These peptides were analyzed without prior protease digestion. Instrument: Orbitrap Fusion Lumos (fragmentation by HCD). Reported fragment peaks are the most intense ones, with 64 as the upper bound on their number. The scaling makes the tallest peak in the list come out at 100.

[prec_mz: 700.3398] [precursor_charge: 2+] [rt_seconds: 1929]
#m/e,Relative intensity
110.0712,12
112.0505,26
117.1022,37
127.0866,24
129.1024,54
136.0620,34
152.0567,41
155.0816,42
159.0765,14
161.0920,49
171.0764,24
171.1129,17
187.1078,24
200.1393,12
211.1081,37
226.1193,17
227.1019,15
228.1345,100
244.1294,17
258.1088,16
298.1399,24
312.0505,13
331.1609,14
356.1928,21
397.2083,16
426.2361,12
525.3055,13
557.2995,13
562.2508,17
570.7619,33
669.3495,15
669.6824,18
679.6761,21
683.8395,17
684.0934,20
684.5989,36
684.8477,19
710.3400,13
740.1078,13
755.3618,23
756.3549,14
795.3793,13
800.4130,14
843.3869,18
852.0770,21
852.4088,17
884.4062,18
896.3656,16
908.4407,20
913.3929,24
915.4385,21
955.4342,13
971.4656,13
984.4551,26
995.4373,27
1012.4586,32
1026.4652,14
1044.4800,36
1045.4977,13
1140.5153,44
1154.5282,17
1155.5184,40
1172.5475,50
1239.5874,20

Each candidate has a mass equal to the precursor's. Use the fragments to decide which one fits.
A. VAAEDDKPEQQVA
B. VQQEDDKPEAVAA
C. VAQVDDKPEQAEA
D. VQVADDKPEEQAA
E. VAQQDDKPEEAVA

B (VQQEDDKPEAVAA). The matched b and y ions number 2 for A, 12 for B, 1 for C, 4 for D and 3 for E.

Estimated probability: 0.99
Fragment assignments: y2 at 161.09, y6 at 557.30, y8 at 800.41, y9 at 915.44, y10 at 1044.48, y11 at 1172.55, b2 at 228.13, b3 at 356.19, b7 at 843.39, b10 at 1140.52, b10^2+ at 570.76, b11 at 1239.59, y10-H2O at 1026.47, y11-H2O at 1154.53, y11-NH3 at 1155.52, b2-NH3 at 211.11, b10-NH3^2+ at 562.25, a2 at 200.14, int(PEA) at 298.14, int(PEAV) at 397.21, int(KPEA) at 426.24